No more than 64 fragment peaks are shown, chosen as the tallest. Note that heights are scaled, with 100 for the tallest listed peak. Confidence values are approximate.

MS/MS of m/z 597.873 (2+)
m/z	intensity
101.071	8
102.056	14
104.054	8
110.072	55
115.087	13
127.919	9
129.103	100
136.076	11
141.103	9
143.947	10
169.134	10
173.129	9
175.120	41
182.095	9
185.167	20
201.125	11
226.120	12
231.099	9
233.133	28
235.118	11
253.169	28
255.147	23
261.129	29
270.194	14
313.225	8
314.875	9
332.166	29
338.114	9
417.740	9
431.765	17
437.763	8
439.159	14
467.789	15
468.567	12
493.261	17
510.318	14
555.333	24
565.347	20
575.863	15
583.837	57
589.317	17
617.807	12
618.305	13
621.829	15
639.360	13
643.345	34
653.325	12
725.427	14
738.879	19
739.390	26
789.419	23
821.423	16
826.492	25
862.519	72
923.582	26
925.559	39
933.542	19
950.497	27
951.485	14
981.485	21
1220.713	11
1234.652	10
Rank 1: IRVTGIPVSPR (0.99)
Formula: C53H95N17O14; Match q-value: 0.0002; Species: Acididesulfobacillus acetoxydans; Precursor neutral mass: 1193.731 Da; Order not shown by the fragments: I1-R2, G5-I6, P7-S9
Interpreted peaks:
y1: 175.120
b2-NH3: 253.169
y2-NH3: 255.147
b2: 270.194
b5-NH3: 510.318
y5: 555.333
y7: 725.427
y8: 826.492
b9: 923.582
y9: 925.559

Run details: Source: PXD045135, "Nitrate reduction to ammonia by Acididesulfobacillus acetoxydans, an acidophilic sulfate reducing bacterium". Sample from Acididesulfobacillus acetoxydans. The enzyme used for digestion was trypsin. The mass spectrometer used was Orbitrap Exploris 480, with HCD as the fragmentation method.